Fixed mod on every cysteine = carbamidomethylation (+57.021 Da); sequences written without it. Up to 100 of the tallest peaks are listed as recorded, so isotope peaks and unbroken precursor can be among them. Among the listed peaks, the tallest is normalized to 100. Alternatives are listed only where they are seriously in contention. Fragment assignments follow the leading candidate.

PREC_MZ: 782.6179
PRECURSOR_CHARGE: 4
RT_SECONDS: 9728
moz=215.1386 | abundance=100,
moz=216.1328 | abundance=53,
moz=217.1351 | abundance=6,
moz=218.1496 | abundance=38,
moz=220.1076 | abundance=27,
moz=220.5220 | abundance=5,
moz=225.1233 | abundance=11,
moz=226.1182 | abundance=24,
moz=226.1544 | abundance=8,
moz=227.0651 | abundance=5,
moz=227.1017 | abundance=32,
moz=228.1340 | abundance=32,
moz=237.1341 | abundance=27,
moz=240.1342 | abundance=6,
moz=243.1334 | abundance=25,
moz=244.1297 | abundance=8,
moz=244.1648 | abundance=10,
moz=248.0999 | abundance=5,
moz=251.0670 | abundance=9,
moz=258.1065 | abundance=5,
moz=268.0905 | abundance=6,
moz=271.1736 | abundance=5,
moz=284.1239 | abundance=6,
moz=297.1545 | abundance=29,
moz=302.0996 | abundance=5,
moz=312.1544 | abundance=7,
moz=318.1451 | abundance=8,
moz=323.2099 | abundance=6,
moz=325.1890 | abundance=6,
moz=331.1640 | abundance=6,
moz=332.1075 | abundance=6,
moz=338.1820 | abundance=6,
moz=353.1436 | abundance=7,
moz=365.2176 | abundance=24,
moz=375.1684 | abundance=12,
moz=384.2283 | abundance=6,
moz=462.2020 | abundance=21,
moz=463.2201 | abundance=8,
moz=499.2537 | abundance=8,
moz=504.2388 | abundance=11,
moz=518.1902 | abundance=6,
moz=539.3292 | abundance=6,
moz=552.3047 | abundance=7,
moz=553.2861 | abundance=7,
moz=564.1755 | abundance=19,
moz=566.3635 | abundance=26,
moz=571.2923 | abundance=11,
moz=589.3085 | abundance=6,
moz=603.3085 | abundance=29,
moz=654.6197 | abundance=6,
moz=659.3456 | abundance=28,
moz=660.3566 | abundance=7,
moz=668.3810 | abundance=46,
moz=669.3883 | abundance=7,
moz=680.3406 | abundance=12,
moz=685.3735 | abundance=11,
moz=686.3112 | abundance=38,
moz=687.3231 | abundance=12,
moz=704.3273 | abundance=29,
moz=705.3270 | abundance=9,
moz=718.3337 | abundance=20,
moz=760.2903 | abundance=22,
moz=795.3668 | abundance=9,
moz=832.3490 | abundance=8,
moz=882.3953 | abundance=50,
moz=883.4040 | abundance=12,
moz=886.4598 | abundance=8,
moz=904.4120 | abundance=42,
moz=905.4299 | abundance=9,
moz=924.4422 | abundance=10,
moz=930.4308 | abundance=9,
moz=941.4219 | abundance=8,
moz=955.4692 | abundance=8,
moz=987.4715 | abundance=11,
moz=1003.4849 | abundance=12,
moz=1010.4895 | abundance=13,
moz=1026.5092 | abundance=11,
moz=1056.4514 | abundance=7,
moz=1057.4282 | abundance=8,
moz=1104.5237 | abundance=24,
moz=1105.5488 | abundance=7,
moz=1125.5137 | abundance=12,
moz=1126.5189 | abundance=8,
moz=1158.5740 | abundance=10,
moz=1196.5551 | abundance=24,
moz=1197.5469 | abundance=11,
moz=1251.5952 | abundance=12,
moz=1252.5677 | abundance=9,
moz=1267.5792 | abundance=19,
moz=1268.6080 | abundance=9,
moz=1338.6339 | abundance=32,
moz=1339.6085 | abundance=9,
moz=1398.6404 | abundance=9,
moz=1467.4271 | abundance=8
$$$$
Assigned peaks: 218.15 y2 +AK | 365.22 y3 +F | 680.34 y5 +EW | 795.37 y6 +D | 882.40 y7 +S | 1010.49 y8 +K | 1125.51 y9 +D | 1196.56 y10 +A | 1267.58 y11 +A | 1398.64 y12 +M | 243.13 b2 +EL | 589.31 b5 +SKM | 704.33 b6 +D | 930.43 b8 +PE | 225.12 b2-H2O | 312.15 b3-H2O | 571.29 b5-H2O | 686.31 b6-H2O | 1056.45 b10-H2O | 215.14 a2 | 258.11 int(AAD) | 284.12 int(PEG) | 302.10 int(DDA) | 332.11 int(SDE) | 375.17 int(KMD) | 462.20 int(SKMD) | 499.25 int(PEGSK) | 518.19 int(SDEW) | 705.33 b6 iso1 | 883.40 y7 iso1 | 1126.52 y9 iso1
Potential peptides:
#1 ELSKMDPEGSKLLDDAMAADKSDEWFAK (prob. 0.99)
Modifications: none
Molecular formula: C135H211N33O48S2
Monoisotopic mass: 3126.4526 Da
Precursor mass error: -3.2 ppm
Matched intensity: 38%
Taxon: Homo sapiens
Measured neutral mass: 3126.442 Da
Stretches of unproven order: E1-L2, S3-M5, P7-E8, G9-A16, E24-W25, A27-K28

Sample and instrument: Species: Homo sapiens. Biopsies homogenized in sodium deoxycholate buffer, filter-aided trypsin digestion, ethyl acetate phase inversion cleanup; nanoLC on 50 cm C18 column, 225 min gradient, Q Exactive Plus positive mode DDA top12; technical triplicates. Experimental condition: material: colon mucosa biopsy; clinical group: rheumatoid arthritis, gastrointestinal healthy; method: label-free LC-MS/MS, Q Exactive Plus, positive DDA. Protein cleavage by trypsin. Peptides were fragmented with HCD.